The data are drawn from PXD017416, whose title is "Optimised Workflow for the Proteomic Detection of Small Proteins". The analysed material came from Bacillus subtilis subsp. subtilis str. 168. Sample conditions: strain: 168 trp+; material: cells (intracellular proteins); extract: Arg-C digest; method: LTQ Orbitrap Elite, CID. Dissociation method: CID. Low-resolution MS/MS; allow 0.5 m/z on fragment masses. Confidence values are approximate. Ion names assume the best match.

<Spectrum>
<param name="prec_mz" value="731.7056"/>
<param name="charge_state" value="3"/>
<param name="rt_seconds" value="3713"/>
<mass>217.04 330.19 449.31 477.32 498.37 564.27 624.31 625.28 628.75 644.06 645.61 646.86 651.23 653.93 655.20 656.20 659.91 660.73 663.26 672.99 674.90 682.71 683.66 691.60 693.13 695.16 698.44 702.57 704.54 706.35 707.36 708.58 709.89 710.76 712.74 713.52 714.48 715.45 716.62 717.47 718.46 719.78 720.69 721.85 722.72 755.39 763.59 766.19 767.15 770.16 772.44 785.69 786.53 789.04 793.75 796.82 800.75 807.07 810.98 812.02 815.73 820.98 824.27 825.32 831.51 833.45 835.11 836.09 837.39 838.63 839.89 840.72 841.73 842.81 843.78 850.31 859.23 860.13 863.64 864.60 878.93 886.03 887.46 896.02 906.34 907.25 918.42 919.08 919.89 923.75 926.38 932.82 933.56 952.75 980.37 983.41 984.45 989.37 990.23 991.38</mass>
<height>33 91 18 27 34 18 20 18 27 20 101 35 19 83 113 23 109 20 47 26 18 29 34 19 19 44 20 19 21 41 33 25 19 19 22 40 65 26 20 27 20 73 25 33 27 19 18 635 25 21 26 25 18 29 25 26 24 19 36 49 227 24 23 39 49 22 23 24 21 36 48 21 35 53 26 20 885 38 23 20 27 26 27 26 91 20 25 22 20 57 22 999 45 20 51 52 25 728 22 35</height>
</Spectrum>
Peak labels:
  766.19 y12++
  815.73 y13++ +V
  859.23 y14++ +S
  932.82 y15++ +F
  989.37 y16++ +L
  659.91 y16+++
  217.04 b2+ +SE
  330.19 b3+ +L
  477.32 b4+ +F
  663.26 b6+ +SV
  653.93 y16-H2O+++
  906.34 b8-NH3+
  907.25 b8-NH3+ 13C
Assignment: SELFSVPYFIENLKQHIE
Confidence: high, 99%
Other contenders: -
PTMs: none; Molecular formula: C103H153N23O30; Monoisotopic mass: 2192.1154 Da; Mass error: -9.3 ppm; Matched intensity: 60%; From protein: Uncharacterized protein YvfG (yvfG, P71066); Protein's organism: Bacillus subtilis; Observed mass: 2192.095 Da; Residues the ladder does not order: S1-E2, P7-E18